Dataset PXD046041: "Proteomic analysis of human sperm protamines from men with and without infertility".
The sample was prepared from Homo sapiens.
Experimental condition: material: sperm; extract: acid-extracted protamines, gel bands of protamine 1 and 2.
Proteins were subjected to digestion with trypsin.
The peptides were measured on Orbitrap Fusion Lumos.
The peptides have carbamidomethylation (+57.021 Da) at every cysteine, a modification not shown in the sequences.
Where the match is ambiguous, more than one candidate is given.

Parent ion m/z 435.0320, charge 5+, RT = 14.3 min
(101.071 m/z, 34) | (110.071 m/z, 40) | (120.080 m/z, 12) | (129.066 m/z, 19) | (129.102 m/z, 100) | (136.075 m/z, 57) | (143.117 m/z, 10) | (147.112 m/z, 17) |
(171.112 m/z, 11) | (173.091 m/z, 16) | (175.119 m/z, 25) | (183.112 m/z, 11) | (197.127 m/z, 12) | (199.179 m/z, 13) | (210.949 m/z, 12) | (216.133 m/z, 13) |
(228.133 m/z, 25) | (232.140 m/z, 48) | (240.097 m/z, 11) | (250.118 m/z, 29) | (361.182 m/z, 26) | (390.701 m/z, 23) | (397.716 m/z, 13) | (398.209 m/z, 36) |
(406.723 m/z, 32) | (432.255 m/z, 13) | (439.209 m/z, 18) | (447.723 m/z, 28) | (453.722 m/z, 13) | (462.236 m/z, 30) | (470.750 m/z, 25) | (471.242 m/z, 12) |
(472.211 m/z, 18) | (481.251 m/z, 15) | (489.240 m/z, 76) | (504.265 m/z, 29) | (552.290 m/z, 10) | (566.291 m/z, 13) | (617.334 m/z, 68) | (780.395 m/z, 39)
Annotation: y(1) +R 175.119, y(2) +G 232.140, y(3) +E 361.182, y(4) +Q 489.240, y(5) +K 617.334, y(6) +Y 780.395, y(6)²⁺ 390.701, y(7)²⁺ +N 447.723, y(8)²⁺ +L 504.265, b(2) +SK 216.133, b(4) +QH 481.251, b(8)²⁺ 398.209, b(9)²⁺ +Q 462.236, y(4)-NH3 472.211, y(7)-NH3²⁺ 439.209, y(9)-NH3²⁺ 552.290, b(9)-NH3²⁺ 453.722, int LG-CO 143.117, int LG 171.112, int LN 228.133, Q immonium 101.071, H immonium 110.071, Y immonium 136.075
Peptide matches:
1) SKQHLGGSQQLLNYKQEGR (confidence 99%)
Calculated mass: 2170.1243 Da
Precursor mass error: -0.3 ppm
Explained intensity: 66%
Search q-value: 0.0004
From protein: Semenogelin-2 (SEMG2, Q02383)